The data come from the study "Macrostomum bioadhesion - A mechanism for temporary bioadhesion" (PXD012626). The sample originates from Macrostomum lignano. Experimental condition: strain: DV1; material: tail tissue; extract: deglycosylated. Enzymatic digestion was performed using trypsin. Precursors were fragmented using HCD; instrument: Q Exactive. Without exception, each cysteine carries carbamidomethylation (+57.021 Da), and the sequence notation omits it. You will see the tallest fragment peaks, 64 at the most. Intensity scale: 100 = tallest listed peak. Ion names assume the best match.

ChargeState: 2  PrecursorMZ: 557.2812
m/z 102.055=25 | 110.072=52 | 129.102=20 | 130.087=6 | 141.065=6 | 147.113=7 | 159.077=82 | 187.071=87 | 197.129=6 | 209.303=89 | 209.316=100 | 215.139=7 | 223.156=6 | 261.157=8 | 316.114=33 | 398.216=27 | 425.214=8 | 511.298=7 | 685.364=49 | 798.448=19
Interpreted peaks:
147.113 → y1 +K
261.157 → y2 +N
398.216 → y3 +H
511.298 → y4 +L
685.364 → y6 +SS
798.448 → y7 +L
187.071 → b2 +DA
316.114 → b3 +E
129.102 → y1-H2O
130.087 → y1-NH3
159.077 → a2
425.214 → internal SSLH
102.055 → imm E
110.072 → imm H
First choice: DAELSSLHNK
Match probability: 0.99
Mods: none; Elemental formula: C46H76N14O18; Monoisotopic mass: 1112.5462 Da; Share of listed intensity explained: 67%; Cleavages seen: 7 of 9; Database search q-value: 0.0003; Neutral mass: 1112.548 Da; Stretches of unproven order: D1-A2